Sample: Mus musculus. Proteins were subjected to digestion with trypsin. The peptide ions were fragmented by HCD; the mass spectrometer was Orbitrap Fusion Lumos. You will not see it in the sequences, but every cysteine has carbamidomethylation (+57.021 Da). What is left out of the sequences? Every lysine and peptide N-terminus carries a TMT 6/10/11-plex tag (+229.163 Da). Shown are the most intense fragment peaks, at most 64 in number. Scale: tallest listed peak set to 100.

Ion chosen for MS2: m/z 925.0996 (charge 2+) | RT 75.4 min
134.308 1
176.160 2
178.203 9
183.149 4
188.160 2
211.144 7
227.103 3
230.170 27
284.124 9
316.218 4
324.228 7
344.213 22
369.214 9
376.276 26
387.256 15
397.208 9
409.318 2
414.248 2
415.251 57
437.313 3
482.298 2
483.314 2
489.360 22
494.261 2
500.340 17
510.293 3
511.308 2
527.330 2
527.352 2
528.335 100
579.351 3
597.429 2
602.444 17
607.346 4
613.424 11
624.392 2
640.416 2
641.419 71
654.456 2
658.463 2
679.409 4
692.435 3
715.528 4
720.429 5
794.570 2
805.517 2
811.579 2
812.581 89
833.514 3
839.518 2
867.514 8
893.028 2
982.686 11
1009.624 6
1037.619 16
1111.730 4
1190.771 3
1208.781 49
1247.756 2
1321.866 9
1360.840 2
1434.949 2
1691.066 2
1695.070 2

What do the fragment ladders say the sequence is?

The 2+ precursor ion, m/z 925.0996, has neutral mass 1848.185 Da.

y ions: C-terminus first, starting mass water plus a proton (19.018):
y1 376.276: +357.258 = K(+229.16)
y2 489.360: +113.084 = L/I
y3 602.444: +113.084 = L/I
y4 715.528: +113.084 = L/I
y5 812.581: +97.053 = P
y7 982.686: +170.105 = a gap, perhaps A + V, or G + L/I
y8 1111.730: +129.044 = E
y9 1208.781: +97.051 = P
y10 1321.866: +113.085 = L/I
y11 1434.949: +113.083 = L/I
Taking the last y ion from MH+ leaves 414.24 = a gap, perhaps A + N, or G + Q, after taking off the terminal +229.16

b fragments, read from the N-terminus, starting with one proton (1.007):
b1 344.213: +343.206 = N with the terminal +229.16
b2 415.251: +71.038 = A
b3 528.335: +113.084 = L/I
b4 641.419: +113.084 = L/I
b6 867.514: +226.095 = a gap, perhaps E + P
b8 1037.619: +170.105 = a gap, perhaps A + V, or G + L/I
b10 1247.756: +210.137 = a gap, perhaps L/I + P
b11 1360.840: +113.084 = L/I
The last b ion falls 470.34 short of MH+ minus water, which corresponds to a gap, perhaps K(+229.16) + L/I

That gives NALLPE<170.105>PLLLK; these steps do not settle the rest. Each L may be isoleucine.

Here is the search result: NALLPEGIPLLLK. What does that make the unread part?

GI accounts for the 170.105 gap (calc. 170.106).
Peptide mass: 1848.185 Da (calculated).

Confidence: secure, 99%
Labelled peaks:
internal LP-CO	183.149
internal LP	211.144
internal PE	227.103
tag ion	230.170
internal PEG	284.124
a1	316.218
internal LLP	324.228
b1	344.213
y1	376.276
a2	387.256
internal LPEG	397.208
b2	415.251
internal IPLL	437.313
y2	489.360
internal PEGIP	494.261
a3	500.340
b3-NH3	511.308
b3	528.335
y3	602.444
internal PEGIPL	607.346
a4	613.424
b4-NH3	624.392
b4	641.419
y4	715.528
y5	812.581
a6	839.518
b6	867.514
y7	982.686
a8	1009.624
b8	1037.619
y8	1111.730
y9-H2O	1190.771
y9	1208.781
b10	1247.756
y10	1321.866
b11	1360.840
y11	1434.949